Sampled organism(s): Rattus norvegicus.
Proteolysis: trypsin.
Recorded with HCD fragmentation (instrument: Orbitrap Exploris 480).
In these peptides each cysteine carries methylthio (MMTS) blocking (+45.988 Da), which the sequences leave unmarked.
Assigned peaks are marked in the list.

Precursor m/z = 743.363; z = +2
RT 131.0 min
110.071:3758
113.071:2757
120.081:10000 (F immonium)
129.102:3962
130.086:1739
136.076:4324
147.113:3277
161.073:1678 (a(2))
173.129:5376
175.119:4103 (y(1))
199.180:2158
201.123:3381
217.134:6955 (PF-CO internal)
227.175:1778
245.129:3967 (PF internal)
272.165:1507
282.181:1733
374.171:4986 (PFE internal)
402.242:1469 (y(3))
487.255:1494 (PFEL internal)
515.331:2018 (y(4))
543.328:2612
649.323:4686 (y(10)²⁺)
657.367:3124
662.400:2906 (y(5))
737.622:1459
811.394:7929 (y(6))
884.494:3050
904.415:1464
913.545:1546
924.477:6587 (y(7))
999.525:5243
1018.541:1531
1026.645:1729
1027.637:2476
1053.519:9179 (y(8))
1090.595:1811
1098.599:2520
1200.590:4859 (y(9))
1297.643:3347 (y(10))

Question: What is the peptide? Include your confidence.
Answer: GMPFELCFLVQR [99%]

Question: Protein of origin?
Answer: Galectin-9 (Lgals9, P97840), residues 95 to 106.

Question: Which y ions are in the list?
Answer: y1, y3, y4, y5, y6, y7, y8, y9 and y10.

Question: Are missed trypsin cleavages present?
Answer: No, none.